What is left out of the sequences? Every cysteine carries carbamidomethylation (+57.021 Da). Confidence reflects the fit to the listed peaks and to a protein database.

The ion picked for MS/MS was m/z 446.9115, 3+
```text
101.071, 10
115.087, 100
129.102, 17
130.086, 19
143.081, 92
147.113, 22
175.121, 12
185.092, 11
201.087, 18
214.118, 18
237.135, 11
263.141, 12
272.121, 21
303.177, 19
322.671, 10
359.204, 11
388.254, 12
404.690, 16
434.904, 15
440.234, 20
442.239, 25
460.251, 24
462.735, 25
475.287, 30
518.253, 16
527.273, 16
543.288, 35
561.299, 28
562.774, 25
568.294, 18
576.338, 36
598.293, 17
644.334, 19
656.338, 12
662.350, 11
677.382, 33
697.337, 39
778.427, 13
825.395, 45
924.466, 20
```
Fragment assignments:
129.102 → y1-H2O
130.086 → y1-NH3
147.113 → y1
322.671 → b6-H2O++
359.204 → b3
388.254 → y4
442.239 → b4-H2O
460.251 → b4
475.287 → y5
543.288 → b5-H2O
561.299 → b5
576.338 → y6
644.334 → b6-H2O
662.350 → b6
677.382 → y7
778.427 → y8
Peptide matches: {"RTTTTTTTSAAVK": "99%"}
Molecular formula: C54H99N17O22
Monoisotopic mass: 1337.7151 Da
Mass error: -1.8 ppm
Explained intensity: 36%
Bonds covered: 8 of 12
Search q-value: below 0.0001
From protein: Membrane spanning protein (RAM_02195, A0A9R0NQV5)
Species: Amycolatopsis mediterranei
Residues whose order the peaks leave open: R1-T3, A10-V12
Probably co-isolated: AAAAEVQEQHQR, 3+, precursor 446.56. Ions: b2 143.081, b3 214.118, y2 303.177, y3 440.234, y4 568.294, y5 697.337, y6 825.395, y7 924.466

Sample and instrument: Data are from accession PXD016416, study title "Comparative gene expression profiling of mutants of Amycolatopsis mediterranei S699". In terms of species, the sample is from Amycolatopsis mediterranei S699. Recorded for this sample: material: cells. The peptides result from digestion with trypsin. Mass spectrometer used: Q Exactive.